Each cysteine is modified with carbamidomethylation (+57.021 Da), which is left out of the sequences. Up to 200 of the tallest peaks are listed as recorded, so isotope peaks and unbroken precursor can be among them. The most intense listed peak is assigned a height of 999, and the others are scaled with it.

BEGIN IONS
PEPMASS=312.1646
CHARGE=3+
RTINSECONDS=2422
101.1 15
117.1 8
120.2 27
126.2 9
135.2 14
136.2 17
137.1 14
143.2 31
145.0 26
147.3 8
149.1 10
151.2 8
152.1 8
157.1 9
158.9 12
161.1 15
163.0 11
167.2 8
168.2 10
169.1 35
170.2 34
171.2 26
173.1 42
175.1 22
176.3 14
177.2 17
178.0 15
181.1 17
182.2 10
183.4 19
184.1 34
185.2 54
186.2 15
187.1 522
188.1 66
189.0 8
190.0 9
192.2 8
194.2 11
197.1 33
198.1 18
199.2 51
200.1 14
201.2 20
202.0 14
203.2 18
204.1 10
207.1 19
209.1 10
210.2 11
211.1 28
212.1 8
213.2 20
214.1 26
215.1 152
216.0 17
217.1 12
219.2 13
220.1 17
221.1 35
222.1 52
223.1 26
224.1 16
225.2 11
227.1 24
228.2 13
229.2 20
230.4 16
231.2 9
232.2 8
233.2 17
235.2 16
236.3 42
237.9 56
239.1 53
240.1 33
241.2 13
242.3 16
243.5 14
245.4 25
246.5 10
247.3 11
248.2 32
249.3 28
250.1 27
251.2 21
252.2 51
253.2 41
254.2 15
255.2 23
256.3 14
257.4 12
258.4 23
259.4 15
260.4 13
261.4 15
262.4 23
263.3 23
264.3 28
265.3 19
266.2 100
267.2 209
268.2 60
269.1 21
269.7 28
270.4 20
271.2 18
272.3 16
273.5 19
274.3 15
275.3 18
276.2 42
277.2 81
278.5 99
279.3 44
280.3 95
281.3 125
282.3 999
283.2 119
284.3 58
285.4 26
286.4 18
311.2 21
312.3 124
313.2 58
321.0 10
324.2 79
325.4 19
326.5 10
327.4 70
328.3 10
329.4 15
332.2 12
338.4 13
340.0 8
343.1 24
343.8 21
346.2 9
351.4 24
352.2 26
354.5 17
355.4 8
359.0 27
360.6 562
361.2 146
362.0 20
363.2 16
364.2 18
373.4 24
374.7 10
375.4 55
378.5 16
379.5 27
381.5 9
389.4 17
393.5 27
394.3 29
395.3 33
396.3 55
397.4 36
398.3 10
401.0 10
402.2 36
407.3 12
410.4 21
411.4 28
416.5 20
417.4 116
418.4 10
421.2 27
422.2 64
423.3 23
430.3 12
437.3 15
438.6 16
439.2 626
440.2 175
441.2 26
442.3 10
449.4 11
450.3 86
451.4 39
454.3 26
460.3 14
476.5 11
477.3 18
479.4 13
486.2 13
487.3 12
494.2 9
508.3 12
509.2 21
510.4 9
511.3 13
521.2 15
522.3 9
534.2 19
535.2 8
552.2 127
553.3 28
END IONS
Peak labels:
m/z 185.2: y1
m/z 187.1: a2
m/z 215.1: b2
m/z 278.5: y6(3+)
m/z 282.3: y2
m/z 360.6: y5(2+)
m/z 417.4: y6(2+)
First choice: TLWHDPR[+10.0083]
Confidence: 0.99
Next best: nothing close
Modified residues: a heavy SILAC label on R7 | Molecular formula: C36[13C]6H61N9[15N]4O11 | Precursor mass error: +2.5 ppm | Bond coverage: 4 of 6 | Neutral mass: 933.472 Da

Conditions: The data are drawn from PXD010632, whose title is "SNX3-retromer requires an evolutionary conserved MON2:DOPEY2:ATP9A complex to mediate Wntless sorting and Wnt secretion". Sample from Homo sapiens. Sample details: strain: RPE-1; material: cell lysate; extract: GFP nanotrap immunoprecipitation; silac channels: GFP (light), GFP-SNX3 (medium), GFP-SNX12 (heavy). Proteolysis: trypsin. How were the spectra acquired? On LTQ Orbitrap Velos, using CID. MS2 resolution: low (0.5 m/z tolerance).